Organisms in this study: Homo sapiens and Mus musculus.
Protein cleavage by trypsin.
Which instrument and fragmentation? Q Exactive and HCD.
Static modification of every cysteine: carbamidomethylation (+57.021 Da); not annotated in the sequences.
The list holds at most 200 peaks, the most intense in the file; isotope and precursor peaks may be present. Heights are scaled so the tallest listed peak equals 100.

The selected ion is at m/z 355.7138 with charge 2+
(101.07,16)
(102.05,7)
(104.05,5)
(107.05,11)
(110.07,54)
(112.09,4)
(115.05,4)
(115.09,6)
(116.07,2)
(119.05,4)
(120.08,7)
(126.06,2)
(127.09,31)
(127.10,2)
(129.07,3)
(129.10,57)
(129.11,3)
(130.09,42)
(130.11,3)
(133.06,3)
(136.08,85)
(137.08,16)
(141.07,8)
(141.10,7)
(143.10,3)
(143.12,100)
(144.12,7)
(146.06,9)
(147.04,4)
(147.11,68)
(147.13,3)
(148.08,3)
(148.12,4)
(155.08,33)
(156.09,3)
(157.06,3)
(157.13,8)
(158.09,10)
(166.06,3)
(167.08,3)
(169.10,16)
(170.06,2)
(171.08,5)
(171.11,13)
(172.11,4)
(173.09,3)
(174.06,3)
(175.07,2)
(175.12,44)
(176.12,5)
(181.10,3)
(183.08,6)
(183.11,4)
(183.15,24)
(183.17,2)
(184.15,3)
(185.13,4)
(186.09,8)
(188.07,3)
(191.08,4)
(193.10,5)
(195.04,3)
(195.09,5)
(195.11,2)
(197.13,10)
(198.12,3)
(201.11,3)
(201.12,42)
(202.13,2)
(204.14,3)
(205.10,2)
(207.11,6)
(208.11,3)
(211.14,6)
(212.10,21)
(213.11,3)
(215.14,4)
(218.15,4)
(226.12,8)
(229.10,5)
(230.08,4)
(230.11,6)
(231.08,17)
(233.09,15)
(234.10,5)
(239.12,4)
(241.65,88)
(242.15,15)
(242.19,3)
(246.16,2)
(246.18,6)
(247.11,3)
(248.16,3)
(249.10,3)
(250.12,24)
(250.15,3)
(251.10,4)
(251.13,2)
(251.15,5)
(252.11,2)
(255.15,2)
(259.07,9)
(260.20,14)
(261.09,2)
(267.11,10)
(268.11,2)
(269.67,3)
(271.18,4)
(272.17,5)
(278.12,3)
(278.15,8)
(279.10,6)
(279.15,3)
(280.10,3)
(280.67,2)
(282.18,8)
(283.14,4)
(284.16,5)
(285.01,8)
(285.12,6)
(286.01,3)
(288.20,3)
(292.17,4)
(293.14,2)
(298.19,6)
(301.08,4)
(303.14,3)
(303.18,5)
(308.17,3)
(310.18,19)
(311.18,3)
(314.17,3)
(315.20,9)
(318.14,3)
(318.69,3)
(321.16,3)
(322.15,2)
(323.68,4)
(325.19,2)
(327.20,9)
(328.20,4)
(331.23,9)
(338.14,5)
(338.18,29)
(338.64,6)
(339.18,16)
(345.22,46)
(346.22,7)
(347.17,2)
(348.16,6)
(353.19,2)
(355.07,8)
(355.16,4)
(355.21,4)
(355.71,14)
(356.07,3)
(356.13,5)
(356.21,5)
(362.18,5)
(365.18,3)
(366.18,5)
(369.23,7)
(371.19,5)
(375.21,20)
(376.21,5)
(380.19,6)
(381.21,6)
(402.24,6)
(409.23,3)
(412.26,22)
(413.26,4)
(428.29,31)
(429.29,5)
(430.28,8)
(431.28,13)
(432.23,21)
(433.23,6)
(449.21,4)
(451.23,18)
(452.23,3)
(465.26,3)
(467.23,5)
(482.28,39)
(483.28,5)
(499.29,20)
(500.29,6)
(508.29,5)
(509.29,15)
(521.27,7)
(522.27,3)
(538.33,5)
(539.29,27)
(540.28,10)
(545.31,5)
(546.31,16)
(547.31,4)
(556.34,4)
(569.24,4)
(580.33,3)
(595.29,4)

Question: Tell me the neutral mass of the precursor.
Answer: Computed: 709.413 Da. Method: (m/z − 1.00728) × 2.

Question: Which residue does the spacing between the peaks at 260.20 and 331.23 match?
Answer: Measured gap 71.03 versus residue mass 71.04: a match to alanine (A).

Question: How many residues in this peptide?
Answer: 7 residues long.

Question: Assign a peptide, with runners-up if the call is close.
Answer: {"GPQPALK": "95%"}

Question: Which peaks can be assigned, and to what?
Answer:
| m/z | ion |
|---|---|
| 101.07 | Imm-Q |
| 127.09 | a2 |
| 129.10 | y1-H2O |
| 130.09 | y1-NH3 |
| 130.11 | y1-H2O isotope |
| 147.11 | y1 |
| 148.12 | y1 isotope |
| 155.08 | b2 |
| 156.09 | b2 isotope |
| 242.19 | y2-H2O |
| 255.15 | a3 |
| 260.20 | y2 |
| 283.14 | b3 |
| 318.69 | y6-NH3 2+ |
| 327.20 | y6 2+ |
| 331.23 | y3 |
| 355.71 | parent 2+ |
| 356.21 | parent 2+ isotope |
| 362.18 | b4-H2O |
| 380.19 | b4 |
| 428.29 | y4 |
| 429.29 | y4 isotope |
| 451.23 | b5 |
| 452.23 | b5 isotope |
| 546.31 | b6-H2O |
| 547.31 | b6-H2O isotope |
| 556.34 | y5 |

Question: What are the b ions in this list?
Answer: b2, b3, b4 and b5.

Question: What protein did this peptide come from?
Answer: Protein phosphatase Slingshot homolog 3 (SSH3, Q8TE77, Homo sapiens), residues 592 to 598.

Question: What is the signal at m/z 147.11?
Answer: Ion y1 is the peak at m/z 147.11: the last residue (K), charge 1+.